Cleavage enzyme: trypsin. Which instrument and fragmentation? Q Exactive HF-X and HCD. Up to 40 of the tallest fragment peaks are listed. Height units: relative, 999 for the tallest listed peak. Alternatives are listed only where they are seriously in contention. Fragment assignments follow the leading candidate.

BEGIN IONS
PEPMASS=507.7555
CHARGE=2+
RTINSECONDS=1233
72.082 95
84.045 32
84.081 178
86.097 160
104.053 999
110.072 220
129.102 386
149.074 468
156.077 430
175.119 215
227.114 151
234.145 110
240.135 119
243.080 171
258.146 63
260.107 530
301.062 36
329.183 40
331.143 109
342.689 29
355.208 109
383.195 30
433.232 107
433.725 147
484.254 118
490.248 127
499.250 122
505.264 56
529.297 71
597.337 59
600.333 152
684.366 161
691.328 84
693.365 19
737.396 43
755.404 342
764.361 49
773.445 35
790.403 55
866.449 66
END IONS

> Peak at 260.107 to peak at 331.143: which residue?
Between the peaks lies a gap of 71.036, matching alanine (A), for which the residue mass is 71.037.

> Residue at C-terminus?
H = histidine.

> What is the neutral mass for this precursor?
Neutral mass = 2 × (m/z − 1.00728) = 1013.496 Da.

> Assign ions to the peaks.
84.045 -> imm(E-H2O) | 84.081 -> imm(K-NH3) | 86.097 -> imm(L/I) | 104.053 -> imm(M) | 110.072 -> imm(H) | 156.077 -> y1 | 227.114 -> y2 | 240.135 -> internal EK-H2O | 243.080 -> b2-NH3 | 258.146 -> internal EK | 260.107 -> b2 | 329.183 -> internal EKA | 331.143 -> b3 | 342.689 -> y6++ | 355.208 -> y3 | 433.232 -> y8-H2O++ | 433.725 -> y8-NH3++ | 484.254 -> y4 | 597.337 -> y5 | 684.366 -> y6 | 737.396 -> y7-H2O | 755.404 -> y7

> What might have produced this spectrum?
MQASIEKAH
ID confidence: 99%

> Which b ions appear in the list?
b2 and b3.